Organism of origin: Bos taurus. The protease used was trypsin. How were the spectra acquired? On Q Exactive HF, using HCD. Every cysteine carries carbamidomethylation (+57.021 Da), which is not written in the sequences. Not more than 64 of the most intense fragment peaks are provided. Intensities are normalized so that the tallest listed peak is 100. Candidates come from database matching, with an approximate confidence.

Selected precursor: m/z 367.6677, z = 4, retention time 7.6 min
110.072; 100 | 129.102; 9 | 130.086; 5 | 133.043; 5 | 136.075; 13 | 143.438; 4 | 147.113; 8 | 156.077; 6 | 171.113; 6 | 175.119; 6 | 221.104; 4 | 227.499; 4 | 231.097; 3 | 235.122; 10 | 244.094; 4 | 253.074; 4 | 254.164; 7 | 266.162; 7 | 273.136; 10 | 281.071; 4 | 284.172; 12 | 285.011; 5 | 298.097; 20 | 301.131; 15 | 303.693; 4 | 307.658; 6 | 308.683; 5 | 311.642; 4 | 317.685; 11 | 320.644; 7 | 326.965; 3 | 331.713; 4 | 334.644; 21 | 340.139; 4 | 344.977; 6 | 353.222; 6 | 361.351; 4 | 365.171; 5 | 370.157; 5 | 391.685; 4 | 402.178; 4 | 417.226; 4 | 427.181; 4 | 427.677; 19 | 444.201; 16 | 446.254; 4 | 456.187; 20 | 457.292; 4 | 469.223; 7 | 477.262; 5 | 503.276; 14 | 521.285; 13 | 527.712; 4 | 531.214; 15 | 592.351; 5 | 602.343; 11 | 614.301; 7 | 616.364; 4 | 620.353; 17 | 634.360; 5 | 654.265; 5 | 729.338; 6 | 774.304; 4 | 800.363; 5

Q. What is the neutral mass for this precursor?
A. 1466.642 Da. Working: subtract the proton mass 1.00728 from the m/z, then multiply by 4.

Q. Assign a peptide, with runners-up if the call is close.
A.
- HYTEHADGLCHK, 99%

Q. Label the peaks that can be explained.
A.
mz,ion
110.072,H immonium
129.102,y1-H2O
130.086,y1-NH3
133.043,C(cam) immonium
136.075,Y immonium
147.113,y1
171.113,internal GL
231.097,internal TE
244.094,internal ADG
266.162,y2-H2O
273.136,a2
284.172,y2
298.097,internal CH
301.131,b2
307.658,y5^2
334.644,b5^2
365.171,y6^2
370.157,b6^2
391.685,y7-H2O^2
402.178,b3
427.181,y3-NH3
427.677,b7^2
444.201,y3
456.187,b8^2
469.223,y8^2
531.214,b4
614.301,y5
729.338,y6
800.363,y7